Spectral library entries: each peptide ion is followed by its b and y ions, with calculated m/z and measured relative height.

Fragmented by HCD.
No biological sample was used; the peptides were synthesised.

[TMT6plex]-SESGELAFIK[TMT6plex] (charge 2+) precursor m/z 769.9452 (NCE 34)
- 317.202	25 = b1
- 376.276	100 = y1
- 446.245	35 = b2
- 489.360	34 = y2
- 533.277	13 = b3
- 590.298	6 = b4
- 636.428	25 = y3
- 707.465	19 = y4
- 719.341	26 = b5
- 820.549	11 = y5
- 832.425	17 = b6
- 903.462	23 = b7
- 949.592	2 = y6
- 1006.613	5 = y7
- 1050.531	14 = b8
- 1093.646	4 = y8

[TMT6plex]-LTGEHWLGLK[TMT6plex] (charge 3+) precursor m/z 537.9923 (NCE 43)
- 343.254	12 = b1
- 376.276	33 = y1
- 384.216	37 = b5 2+
- 444.302	8 = b2
- 477.256	4 = b6 2+
- 489.360	11 = y2
- 501.323	16 = b3
- 533.798	2 = b7 2+
- 546.381	59 = y3
- 562.309	1 = b8 2+
- 630.366	100 = b4
- 659.465	31 = y4
- 767.425	24 = b5
- 845.545	5 = y5

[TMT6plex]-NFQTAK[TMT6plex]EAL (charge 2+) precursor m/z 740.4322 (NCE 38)
- 132.102	2 = y1
- 344.213	100 = b1
- 345.223	12 = y4 2+
- 491.282	45 = b2
- 574.845	46 = b6 2+
- 619.340	61 = b3
- 639.366	78 = b7 2+
- 674.885	43 = b8 2+
- 689.440	35 = y4
- 720.388	33 = b4
- 760.477	32 = y5
- 791.425	35 = b5
- 861.524	38 = y6
- 989.583	19 = y7
- 1136.651	22 = y8

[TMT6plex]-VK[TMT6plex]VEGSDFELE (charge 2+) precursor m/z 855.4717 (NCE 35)
- 148.060	6 = y1
- 261.145	7 = y2
- 329.239	4 = b1
- 486.318	3 = b5 2+
- 529.834	5 = b6 2+
- 587.348	100 = b7 2+
- 660.882	31 = b8 2+
- 686.497	3 = b2
- 725.403	95 = b9 2+
- 781.945	16 = b10 2+
- 785.565	2 = b3
- 914.608	2 = b4
- 971.629	2 = b5
- 1173.688	6 = b7
- 1320.756	2 = b8
- 1449.799	2 = b9

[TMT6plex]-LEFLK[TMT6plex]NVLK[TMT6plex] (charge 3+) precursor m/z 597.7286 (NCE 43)
- 343.254	46 = b1
- 376.276	100 = y1
- 472.297	78 = b2
- 489.360	67 = y2
- 530.368	19 = y5 2+
- 545.357	30 = b5 2+
- 586.910	19 = y6 2+
- 588.428	22 = y3
- 602.379	56 = b6 2+
- 619.365	45 = b3
- 651.913	42 = b7 2+
- 660.444	28 = y7 2+
- 702.471	42 = y4
- 708.455	18 = b8 2+
- 724.966	32 = y8 2+
- 732.449	31 = b4
- 1059.729	5 = y5
- 1172.813	3 = y6
- 1203.750	3 = b6

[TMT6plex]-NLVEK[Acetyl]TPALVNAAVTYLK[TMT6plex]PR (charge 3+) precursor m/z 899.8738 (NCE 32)
- 175.119	7 = y1
- 272.172	28 = y2
- 315.218	5 = y3 2+
- 344.213	14 = b1
- 428.260	13 = b5 2+
- 457.297	25 = b2
- 478.784	41 = b6 2+
- 503.816	14 = y6 2+
- 527.311	8 = b7 2+
- 556.366	38 = b3
- 562.829	45 = b8 2+
- 588.869	14 = y8 2+
- 619.371	32 = b9 2+
- 624.387	12 = y9 2+
- 629.430	16 = y3
- 668.906	14 = b10 2+
- 681.409	26 = y10 2+
- 685.408	27 = b4
- 730.943	14 = y11 2+
- 742.514	12 = y4
- 761.446	74 = b12 2+
- 787.485	11 = y12 2+
- 796.964	7 = b13 2+
- 855.514	40 = b5
- 871.530	64 = y14 2+
- 905.577	20 = y5
- 922.054	14 = y15 2+
- 956.561	100 = b6
- 1006.625	53 = y6
- 1007.107	14 = y16 2+
- 1071.628	13 = y17 2+
- 1105.693	36 = y7
- 1121.162	21 = y18 2+
- 1124.651	23 = b8
- 1176.730	28 = y8
- 1177.704	23 = y19 2+
- 1213.725	9 = b18 2+
- 1237.735	19 = b9
- 1247.767	23 = y9
- 1336.804	10 = b10
- 1361.810	37 = y10
- 1460.879	17 = y11
- 1742.053	8 = y14

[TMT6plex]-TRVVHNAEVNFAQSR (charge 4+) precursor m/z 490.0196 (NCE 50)
- 175.119	45 = y1
- 244.163	30 = b2 2+
- 262.151	20 = y2
- 274.843	6 = b5 3+
- 293.697	9 = b3 2+
- 312.857	12 = b6 3+
- 331.218	5 = b1
- 336.536	3 = b7 3+
- 343.232	17 = b4 2+
- 390.210	32 = y3
- 411.761	93 = b5 2+
- 461.247	39 = y4
- 468.782	100 = b6 2+
- 487.319	12 = b2
- 504.301	23 = b7 2+
- 568.822	15 = b8 2+
- 586.387	8 = b3
- 608.315	15 = y5
- 675.378	1 = b10 2+
- 685.456	17 = b4
- 722.358	9 = y6
- 822.515	9 = b5
- 936.558	3 = b6
- 1136.637	1 = b8

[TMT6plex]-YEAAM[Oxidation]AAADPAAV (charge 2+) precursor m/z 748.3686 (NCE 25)
- 189.123	6 = y2
- 260.160	3 = y3
- 357.213	64 = y4
- 472.240	12 = y5
- 593.313	2 = b3
- 664.350	7 = b4
- 811.386	14 = b5
- 882.423	12 = b6
- 953.460	20 = b7
- 1024.497	37 = b8
- 1139.524	100 = b9

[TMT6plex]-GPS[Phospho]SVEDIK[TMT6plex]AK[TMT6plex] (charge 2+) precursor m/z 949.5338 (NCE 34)
- 287.192	69 = b1
- 376.276	68 = y1
- 384.244	6 = b2
- 447.313	39 = y2
- 581.366	6 = y6 2+
- 674.416	8 = y8 2+
- 804.571	44 = y3
- 866.386	6 = b6
- 917.655	100 = y4
- 981.413	15 = b7
- 1032.682	22 = y5
- 1161.724	21 = y6
- 1260.793	10 = y7
- 1347.825	28 = y8

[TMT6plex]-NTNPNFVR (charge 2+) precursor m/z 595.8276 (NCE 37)
- 175.119	87 = y1
- 274.187	6 = y2
- 344.213	24 = b1
- 421.256	7 = y3
- 445.261	19 = b2
- 535.299	2 = y4
- 559.304	100 = b3
- 632.352	30 = y5
- 656.357	5 = b4
- 746.394	12 = y6
- 770.399	62 = b5
- 847.442	24 = y7
- 917.468	32 = b6

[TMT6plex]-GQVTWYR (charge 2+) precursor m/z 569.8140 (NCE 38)
- 175.119	100 = y1
- 287.192	15 = b1
- 338.182	13 = y2
- 415.250	46 = b2
- 514.319	51 = b3
- 524.262	10 = y3
- 615.366	100 = b4
- 625.309	13 = y4
- 724.378	9 = y5
- 801.446	36 = b5
- 852.436	5 = y6

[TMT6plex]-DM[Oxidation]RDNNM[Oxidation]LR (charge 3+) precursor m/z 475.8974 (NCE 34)
- 175.119	18 = y1
- 288.203	5 = y2
- 324.670	1 = b3 2+
- 345.197	100 = b1
- 382.184	4 = b4 2+
- 439.205	2 = b5 2+
- 467.730	5 = y7 2+
- 492.233	3 = b2
- 496.227	10 = b6 2+
- 541.247	32 = y8 2+
- 549.281	2 = y4
- 569.745	5 = b7 2+
- 626.287	2 = b8 2+
- 663.324	3 = y5

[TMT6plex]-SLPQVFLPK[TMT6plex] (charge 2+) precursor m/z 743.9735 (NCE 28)
- 317.202	24 = b1
- 376.276	5 = y1
- 430.286	100 = b2
- 473.328	99 = y2
- 527.339	2 = b3
- 529.334	7 = y7 2+
- 585.876	4 = y8 2+
- 586.413	16 = y3
- 655.398	10 = b4
- 733.481	22 = y4
- 754.466	18 = b5
- 832.549	6 = y5
- 901.534	12 = b6
- 960.608	1 = y6
- 1014.619	22 = b7
- 1057.661	32 = y7
- 1170.745	2 = y8

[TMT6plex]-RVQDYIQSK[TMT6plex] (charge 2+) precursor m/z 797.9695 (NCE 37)
- 364.716	3 = b4 2+
- 376.276	25 = y1
- 386.271	26 = b1
- 463.308	31 = y2
- 485.340	4 = b2
- 566.819	2 = b7 2+
- 591.366	21 = y3
- 613.398	9 = b3
- 704.450	10 = y4
- 728.425	100 = b4
- 867.514	60 = y5
- 891.489	5 = b5
- 982.541	6 = y6
- 1004.573	4 = b6
- 1110.599	5 = y7
- 1132.631	7 = b7
- 1209.668	9 = y8
- 1219.663	4 = b8